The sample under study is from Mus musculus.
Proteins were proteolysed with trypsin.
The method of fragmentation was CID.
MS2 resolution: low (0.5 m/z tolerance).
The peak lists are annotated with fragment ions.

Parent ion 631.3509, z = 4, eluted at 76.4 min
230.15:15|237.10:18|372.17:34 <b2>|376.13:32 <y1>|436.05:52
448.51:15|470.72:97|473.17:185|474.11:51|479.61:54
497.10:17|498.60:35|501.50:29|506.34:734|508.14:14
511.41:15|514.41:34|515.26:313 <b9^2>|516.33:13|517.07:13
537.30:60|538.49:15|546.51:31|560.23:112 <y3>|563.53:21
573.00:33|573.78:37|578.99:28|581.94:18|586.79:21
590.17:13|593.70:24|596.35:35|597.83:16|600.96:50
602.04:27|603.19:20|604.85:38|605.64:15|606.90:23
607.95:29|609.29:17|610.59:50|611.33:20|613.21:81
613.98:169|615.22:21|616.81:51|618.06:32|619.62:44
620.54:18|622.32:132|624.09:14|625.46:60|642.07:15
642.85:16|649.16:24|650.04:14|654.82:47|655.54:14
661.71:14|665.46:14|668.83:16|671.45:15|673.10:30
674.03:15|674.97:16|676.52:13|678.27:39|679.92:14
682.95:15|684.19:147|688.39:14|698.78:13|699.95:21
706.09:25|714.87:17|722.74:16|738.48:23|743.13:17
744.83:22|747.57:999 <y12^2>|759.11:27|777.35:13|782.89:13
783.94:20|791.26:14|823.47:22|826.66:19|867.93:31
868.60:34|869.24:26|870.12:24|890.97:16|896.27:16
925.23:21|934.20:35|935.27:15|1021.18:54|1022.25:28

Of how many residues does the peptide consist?
21 residues long.

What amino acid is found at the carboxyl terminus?
K = lysine.

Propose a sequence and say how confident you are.
- (tmt)-AAENGAQSAPLPLEGVDISPK(tmt): 99%